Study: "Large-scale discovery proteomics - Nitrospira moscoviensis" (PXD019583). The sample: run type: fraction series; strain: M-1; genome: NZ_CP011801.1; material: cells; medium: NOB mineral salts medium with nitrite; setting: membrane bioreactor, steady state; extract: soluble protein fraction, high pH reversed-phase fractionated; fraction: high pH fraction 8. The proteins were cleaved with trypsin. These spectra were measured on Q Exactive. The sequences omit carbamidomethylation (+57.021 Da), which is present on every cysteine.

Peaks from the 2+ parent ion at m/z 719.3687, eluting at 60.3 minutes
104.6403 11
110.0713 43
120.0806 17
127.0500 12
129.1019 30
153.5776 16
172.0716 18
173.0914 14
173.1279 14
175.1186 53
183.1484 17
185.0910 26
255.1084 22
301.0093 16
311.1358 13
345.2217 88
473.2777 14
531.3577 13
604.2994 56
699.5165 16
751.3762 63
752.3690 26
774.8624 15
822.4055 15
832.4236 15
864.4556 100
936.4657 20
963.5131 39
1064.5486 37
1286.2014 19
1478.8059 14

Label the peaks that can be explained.
864.4556 [y8]; 345.2217 [y3]; 751.3762 [y7]; 604.2994 [y6]; 175.1186 [y1]; 963.5131 [y9]; 255.1084 [b3-H2O]; 172.0716 [b2]; 120.0806 [imm. F]

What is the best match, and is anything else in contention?
GNTTTVLFSGDLGR
Probability: 99%
Other candidates: nothing close

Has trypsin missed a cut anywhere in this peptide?
No site was missed.

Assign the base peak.
What appears at m/z 864.4556 is y8, namely the last 8 residues (LFSGDLGR), charge 1+.

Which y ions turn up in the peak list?
y1, y3, y6, y7, y8 and y9.